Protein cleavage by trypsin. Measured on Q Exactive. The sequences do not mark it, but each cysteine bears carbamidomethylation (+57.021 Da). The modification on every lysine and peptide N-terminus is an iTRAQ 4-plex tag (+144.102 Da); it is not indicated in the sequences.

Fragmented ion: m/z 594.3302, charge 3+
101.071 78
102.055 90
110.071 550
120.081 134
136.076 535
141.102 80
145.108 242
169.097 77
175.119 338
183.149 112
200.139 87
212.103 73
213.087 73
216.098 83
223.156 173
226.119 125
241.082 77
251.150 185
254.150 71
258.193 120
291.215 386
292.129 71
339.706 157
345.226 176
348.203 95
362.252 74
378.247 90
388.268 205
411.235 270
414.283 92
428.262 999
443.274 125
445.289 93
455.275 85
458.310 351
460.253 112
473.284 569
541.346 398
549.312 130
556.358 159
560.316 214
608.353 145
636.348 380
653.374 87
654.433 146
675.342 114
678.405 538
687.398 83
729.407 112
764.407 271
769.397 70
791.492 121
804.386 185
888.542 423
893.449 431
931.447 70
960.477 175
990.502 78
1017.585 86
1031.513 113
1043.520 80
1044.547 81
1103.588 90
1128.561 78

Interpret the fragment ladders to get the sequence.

The precursor ion at m/z 594.3302 carries charge 3+, so its neutral mass is 1779.969 Da.

Take water plus a proton (19.018) as the start and read the y series from the C-terminus:
y1 175.119: +156.101 = R
y? 428.262: +253.143 = a gap that may be P + R (this step gives no order)
y? 541.346: +113.084 = L/I
y? 678.405: +137.059 = H
y? 791.492: +113.087 = L/I
y? 888.542: +97.050 = P
y? 1017.585: +129.043 = E
The gap from the last y ion to the whole peptide (MH+) is 763.39, which corresponds to a gap that this step does not resolve

With a proton (1.007) as the starting point, the b ladder from the N-terminus reads:
b1 258.193: +257.186 = L/I with the terminal +144.10
b2 345.226: +87.033 = S
b3 473.284: +128.058 = Q
b4 636.348: +163.064 = Y
b5 764.407: +128.059 = Q
b6 893.449: +129.042 = E
b7 990.502: +97.053 = P
b8 1103.588: +113.086 = L/I

From these steps alone: LSQYQEPLHL<gap 253.143>R. Read L as L or I.

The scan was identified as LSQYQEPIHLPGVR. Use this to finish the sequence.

PGV weighs 253.143, for the gap of 253.143.
Whole peptide: calculated 1779.975 Da, measured 1779.969.

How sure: 0.99
Fragment ions: imm Q at 101.071, imm E at 102.055, imm H at 110.071, imm Y at 136.076, cleaved tag at 145.108, y1 at 175.119, internal SQ at 216.098, internal IH-CO at 223.156, internal IH at 251.150, internal PGV at 254.150, b1 at 258.193, internal QY at 292.129, y6(2+) at 339.706, b2 at 345.226, internal PIH at 348.203, y4-NH3 at 411.235, y4 at 428.262, a3 at 445.289, b3-H2O at 455.275, b3 at 473.284, y5 at 541.346, a4 at 608.353, b4 at 636.348, y6 at 678.405, b5 at 764.407, y7 at 791.492, y8 at 888.542, b6 at 893.449, b7 at 990.502, y9 at 1017.585, b8 at 1103.588